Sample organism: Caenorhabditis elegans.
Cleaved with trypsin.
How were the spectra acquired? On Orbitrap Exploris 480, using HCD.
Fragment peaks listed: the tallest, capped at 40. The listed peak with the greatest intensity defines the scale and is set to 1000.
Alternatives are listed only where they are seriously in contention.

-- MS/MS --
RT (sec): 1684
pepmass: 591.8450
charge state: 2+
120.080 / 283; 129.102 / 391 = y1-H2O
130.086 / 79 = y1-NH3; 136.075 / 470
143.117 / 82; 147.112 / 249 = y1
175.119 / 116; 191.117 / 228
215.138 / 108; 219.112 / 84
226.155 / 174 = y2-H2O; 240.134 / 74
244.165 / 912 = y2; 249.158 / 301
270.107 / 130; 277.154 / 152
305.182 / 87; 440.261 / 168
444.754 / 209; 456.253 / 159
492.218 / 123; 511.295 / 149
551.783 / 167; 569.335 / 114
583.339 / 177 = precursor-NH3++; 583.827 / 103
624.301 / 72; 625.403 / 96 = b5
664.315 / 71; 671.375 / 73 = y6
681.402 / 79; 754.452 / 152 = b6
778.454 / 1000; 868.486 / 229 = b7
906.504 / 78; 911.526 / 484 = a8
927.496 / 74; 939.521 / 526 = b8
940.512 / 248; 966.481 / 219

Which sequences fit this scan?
{"RLELIENAPK": "99%"}